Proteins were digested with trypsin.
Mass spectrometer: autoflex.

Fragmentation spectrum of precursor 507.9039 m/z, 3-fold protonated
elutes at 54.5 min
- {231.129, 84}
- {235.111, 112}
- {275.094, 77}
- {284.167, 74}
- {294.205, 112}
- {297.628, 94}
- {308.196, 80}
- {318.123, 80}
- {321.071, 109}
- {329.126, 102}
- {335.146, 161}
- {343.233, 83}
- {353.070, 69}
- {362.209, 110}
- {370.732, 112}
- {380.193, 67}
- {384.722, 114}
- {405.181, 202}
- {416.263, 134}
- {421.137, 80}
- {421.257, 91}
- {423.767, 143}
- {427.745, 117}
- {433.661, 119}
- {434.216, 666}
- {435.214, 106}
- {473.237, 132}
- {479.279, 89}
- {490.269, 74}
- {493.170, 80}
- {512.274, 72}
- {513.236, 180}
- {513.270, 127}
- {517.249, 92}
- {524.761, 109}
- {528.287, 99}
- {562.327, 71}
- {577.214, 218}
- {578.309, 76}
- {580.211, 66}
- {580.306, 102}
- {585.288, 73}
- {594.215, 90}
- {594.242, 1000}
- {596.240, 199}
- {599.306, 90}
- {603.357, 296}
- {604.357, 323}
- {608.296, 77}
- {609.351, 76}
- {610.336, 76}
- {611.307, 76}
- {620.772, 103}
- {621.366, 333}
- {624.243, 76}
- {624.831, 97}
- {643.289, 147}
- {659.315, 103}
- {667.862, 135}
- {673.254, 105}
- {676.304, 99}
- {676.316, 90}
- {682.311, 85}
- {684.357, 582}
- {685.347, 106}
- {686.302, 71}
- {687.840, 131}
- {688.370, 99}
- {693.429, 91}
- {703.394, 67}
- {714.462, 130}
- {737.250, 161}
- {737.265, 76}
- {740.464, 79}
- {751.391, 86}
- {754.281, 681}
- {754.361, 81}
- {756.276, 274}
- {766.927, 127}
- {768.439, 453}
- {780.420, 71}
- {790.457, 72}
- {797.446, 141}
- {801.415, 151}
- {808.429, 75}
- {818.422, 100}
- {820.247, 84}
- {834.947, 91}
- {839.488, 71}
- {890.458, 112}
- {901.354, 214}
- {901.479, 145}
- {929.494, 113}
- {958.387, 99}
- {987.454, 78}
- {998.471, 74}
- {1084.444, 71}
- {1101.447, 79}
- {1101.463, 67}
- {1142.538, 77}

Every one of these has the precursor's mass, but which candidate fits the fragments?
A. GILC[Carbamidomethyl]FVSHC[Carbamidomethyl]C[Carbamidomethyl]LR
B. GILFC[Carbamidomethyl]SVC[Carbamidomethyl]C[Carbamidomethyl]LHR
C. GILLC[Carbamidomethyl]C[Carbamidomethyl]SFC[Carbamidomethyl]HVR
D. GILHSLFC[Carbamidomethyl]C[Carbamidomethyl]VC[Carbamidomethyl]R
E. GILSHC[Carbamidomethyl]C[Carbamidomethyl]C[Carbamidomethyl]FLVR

Option D.

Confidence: 99%
Interpreted peaks: [(335.146, "y2"), (434.216, "y3"), (594.242, "y4"), (297.628, "y4++"), (754.281, "y5"), (901.354, "y6"), (1101.463, "y8"), (676.304, "y10++"), (421.257, "b4"), (621.366, "b6"), (768.439, "b7"), (384.722, "b7++"), (318.123, "y2-NH3"), (577.214, "y4-NH3"), (737.250, "y5-NH3"), (1084.444, "y8-NH3"), (490.269, "b5-H2O"), (603.357, "b6-H2O"), (585.288, "b10-H2O++")]